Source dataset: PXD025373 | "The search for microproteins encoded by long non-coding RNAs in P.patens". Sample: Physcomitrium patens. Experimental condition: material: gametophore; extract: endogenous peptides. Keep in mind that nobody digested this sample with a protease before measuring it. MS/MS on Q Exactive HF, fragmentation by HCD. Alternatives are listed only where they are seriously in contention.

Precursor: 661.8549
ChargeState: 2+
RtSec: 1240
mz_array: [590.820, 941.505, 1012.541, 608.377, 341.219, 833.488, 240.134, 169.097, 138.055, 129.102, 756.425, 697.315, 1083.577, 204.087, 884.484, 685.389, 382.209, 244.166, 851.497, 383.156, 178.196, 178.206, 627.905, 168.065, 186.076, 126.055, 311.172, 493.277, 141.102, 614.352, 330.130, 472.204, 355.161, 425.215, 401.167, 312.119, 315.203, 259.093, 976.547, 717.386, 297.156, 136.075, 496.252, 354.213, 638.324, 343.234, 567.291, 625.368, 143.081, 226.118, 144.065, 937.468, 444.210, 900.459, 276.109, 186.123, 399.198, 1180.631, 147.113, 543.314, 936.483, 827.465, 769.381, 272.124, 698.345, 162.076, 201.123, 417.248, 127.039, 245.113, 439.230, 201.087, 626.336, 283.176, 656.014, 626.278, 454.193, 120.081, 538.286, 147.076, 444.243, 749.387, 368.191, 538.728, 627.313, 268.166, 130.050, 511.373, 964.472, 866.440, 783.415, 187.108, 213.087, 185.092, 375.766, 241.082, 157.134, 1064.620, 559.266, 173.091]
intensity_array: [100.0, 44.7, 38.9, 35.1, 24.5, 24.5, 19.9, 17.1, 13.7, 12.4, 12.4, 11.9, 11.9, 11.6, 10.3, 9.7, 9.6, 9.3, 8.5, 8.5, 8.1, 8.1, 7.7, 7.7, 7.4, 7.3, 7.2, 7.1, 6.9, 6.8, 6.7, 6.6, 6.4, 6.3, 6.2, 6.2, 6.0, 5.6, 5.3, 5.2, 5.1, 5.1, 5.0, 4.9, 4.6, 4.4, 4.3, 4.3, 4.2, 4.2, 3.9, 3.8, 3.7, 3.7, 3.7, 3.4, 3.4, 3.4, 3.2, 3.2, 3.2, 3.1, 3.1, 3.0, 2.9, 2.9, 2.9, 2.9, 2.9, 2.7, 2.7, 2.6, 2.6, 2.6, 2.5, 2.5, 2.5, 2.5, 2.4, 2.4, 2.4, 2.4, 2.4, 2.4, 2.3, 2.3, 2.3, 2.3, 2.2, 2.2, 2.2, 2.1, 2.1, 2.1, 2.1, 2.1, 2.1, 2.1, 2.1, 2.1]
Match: AAPAAGGAAAAVEAPK, 0.99
Formula: C57H95N17O19 | Calculated mass: 1321.6990 Da | Matched intensity: 51% | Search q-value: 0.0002 | From protein: 60S acidic ribosomal protein P1 (LOC112285423, A9SXV6) | Stretches of unproven order: none
Assignments:
m/z 147.113: y1
m/z 244.166: y2
m/z 315.203: y3
m/z 444.243: y4
m/z 543.314: y5
m/z 614.352: y6
m/z 685.389: y7
m/z 756.425: y8
m/z 827.465: y9
m/z 884.484: y10
m/z 941.505: y11
m/z 1012.541: y12
m/z 1083.577: y13
m/z 1180.631: y14
m/z 590.820: y14++
m/z 626.336: y15++
m/z 143.081: b2
m/z 240.134: b3
m/z 311.172: b4
m/z 382.209: b5
m/z 439.230: b6
m/z 496.252: b7
m/z 567.291: b8
m/z 638.324: b9
m/z 129.102: y1-H2O
m/z 283.176: a4
m/z 354.213: a5
m/z 141.102: int. AP-CO
m/z 169.097: int. AP
m/z 173.091: int. EA-CO
m/z 201.087: int. EA
m/z 297.156: int. PAAG
m/z 425.215: int. PAAGGA